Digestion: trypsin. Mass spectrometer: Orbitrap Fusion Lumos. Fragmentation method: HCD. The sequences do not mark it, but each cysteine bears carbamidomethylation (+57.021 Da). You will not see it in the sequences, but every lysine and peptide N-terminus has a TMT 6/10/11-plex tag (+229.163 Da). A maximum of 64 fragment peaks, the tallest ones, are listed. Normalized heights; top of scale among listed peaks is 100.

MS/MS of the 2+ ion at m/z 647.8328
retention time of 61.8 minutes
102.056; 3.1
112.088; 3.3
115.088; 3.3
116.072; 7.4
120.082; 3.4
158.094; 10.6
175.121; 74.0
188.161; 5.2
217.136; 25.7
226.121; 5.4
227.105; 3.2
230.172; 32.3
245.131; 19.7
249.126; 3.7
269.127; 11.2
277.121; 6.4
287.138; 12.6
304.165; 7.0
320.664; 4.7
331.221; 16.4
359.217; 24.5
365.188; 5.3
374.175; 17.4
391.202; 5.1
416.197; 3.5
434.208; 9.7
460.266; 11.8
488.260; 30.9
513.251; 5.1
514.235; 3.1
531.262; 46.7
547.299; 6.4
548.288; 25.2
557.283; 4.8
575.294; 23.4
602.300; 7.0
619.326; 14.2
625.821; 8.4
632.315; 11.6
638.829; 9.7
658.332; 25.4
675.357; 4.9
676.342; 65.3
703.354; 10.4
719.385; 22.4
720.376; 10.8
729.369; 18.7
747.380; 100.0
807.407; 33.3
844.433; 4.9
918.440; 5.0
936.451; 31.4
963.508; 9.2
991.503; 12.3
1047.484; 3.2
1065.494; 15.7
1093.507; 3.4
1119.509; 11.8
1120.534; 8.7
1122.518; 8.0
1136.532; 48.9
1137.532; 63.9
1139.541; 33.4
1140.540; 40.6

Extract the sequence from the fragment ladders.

Neutral mass 1293.651 Da (precursor m/z 647.8328, 2+).

For the y series, read from the C-terminus and start from water plus a proton (19.018):
y1 175.121: +156.103 = R
y2 304.165: +129.044 = E
y4 548.288: +244.123 = tentatively F + P, or L/I + M, order unknown
y5 619.326: +71.038 = A
y6 720.376: +101.050 = T
y7 807.407: +87.031 = S
y8 936.451: +129.044 = E
The last y ion falls 358.21 short of MH+, which corresponds to E with the terminal +229.16

In the b series, reading runs from the N-terminus and begins at a proton (1.007):
b1 359.217: +358.210 = E with the terminal +229.16
b2 488.260: +129.043 = E
b3 575.294: +87.034 = S
b4 676.342: +101.048 = T
b5 747.380: +71.038 = A
b6 844.433: +97.053 = P
b7 991.503: +147.070 = F
Going from the last b ion to the whole peptide (MH+ minus water): 285.14 = tentatively E + R, or V + W, order unknown

Peptide: EESTAPFER | calculated mass: 1293.640 Da.

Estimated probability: 0.99
What each peak is:
102.056,immonium E
112.088,immonium R-NH3
120.082,immonium F
158.094,y(1)-NH3
175.121,y(1)
217.136,int PF-CO
230.172,tag ion
245.131,int PF
249.126,int FE-CO
277.121,int FE
287.138,y(2)-NH3
304.165,y(2)
331.221,a(1)
359.217,b(1)
374.175,int PFE
434.208,y(3)-NH3
460.266,a(2)
488.260,b(2)
531.262,y(4)-NH3
547.299,a(3)
548.288,y(4)
557.283,b(3)-H2O
575.294,b(3)
602.300,y(5)-NH3
619.326,y(5)
638.829,p-H2O²⁺
658.332,b(4)-H2O
676.342,b(4)
703.354,y(6)-NH3
719.385,a(5)
720.376,y(6)
729.369,b(5)-H2O
747.380,b(5)
807.407,y(7)
844.433,b(6)
918.440,y(8)-H2O
936.451,y(8)
963.508,a(7)
991.503,b(7)